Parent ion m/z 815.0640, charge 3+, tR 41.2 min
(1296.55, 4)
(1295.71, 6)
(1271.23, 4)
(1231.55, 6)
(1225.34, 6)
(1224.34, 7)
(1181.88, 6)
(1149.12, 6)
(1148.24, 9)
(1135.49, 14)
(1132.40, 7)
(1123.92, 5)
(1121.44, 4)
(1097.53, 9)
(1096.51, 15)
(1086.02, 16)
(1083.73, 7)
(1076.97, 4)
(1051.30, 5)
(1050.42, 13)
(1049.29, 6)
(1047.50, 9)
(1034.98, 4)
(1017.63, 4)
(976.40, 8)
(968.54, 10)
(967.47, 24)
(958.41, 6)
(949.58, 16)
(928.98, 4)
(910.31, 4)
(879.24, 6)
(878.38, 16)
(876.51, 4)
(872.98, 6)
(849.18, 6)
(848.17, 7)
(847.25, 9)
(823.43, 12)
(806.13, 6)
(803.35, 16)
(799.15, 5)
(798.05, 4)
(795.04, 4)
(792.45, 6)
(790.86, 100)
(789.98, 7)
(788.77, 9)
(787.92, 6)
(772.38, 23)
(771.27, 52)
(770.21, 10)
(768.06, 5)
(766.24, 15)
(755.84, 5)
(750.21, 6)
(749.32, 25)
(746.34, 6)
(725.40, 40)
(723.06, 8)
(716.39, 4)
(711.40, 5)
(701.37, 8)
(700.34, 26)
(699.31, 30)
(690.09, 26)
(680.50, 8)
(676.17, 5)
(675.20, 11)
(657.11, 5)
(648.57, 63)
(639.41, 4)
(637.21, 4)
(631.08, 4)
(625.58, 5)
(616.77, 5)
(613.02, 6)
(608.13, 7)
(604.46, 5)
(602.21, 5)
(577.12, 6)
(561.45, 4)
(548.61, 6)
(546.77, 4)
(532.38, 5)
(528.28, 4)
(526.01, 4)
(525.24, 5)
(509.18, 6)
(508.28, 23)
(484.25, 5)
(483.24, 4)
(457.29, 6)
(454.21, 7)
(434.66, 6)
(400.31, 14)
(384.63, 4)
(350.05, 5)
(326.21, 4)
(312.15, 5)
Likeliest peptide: [TMT6plex]-QVAGDAPVEQATAETAS[Phospho]PVHR (confidence 0.99)
Molecular formula: C97[13C]4H165N29[15N]O38P; Monoisotopic mass: 2442.1743 Da; Mass error: -1.7 ppm; Cleavages seen: 15 of 20; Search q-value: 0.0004; Residues the ladder does not order: Q1-V2, G4-A6, Q10-A11, P18-V19
Fragment annotation:
- 312.15: y2
- 457.29: b2
- 508.28: y4
- 509.18: y4 isotope
- 528.28: b3
- 648.57: b11++
- 675.20: y5
- 676.17: y5 isotope
- 699.31: b12++
- 725.40: b13-H2O++
- 746.34: y6
- 749.32: y7-H3PO4
- 750.21: y7-H3PO4 isotope
- 771.27: b6
- 772.38: b6 isotope
- 788.77: y14++
- 823.43: y16-H3PO4++
- 847.25: y7
- 878.38: y8-H3PO4
- 879.24: y8-H3PO4 isotope
- 967.47: b8
- 976.40: y8
- 1047.50: y9
- 1050.42: y10-H3PO4
- 1051.30: y10-H3PO4 isotope
- 1086.02: b20-H3PO4++
- 1096.51: b9
- 1097.53: b9 isotope
- 1135.49: b20++
- 1295.71: b11
- 1296.55: b11 isotope

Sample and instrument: The biological material was derived from Homo sapiens. Sample details: strain: HEK293T; material: cells; extract: phosphopeptide enrichment (Fe-NTA); fraction: 3. Enzymatic digestion was performed using trypsin. Fragmentation was carried out by CID, with Orbitrap Fusion Lumos as the instrument. The fragment scans are low resolution (about ±0.5 m/z).